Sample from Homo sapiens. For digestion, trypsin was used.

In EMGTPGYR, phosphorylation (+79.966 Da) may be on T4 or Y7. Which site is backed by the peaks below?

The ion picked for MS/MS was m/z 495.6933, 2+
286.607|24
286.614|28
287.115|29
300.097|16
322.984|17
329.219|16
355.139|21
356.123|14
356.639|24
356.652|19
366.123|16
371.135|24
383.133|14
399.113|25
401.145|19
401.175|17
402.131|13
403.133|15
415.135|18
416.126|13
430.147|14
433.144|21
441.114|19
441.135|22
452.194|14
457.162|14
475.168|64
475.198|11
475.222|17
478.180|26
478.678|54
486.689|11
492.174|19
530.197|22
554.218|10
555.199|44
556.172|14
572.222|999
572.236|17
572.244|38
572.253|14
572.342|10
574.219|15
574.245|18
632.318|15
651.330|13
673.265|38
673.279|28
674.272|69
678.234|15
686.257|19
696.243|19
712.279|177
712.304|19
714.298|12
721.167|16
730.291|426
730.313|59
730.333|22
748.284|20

Answer: Y7 (EMGTPGY(+79.97)R). The signal assigned to y4^2 at 286.614, y3 at 475.168 and y4 at 572.222 is compatible with Y7 and not with T4.

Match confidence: 99%
Assignments: {"286.614": "y4^2", "300.097": "b3-18", "356.639": "y6-18^2", "401.145": "b4-18", "475.168": "y3", "486.689": "prec-18^2", "555.199": "y4-17", "572.222": "y4", "673.265": "y5", "712.279": "y6-18", "730.291": "y6"}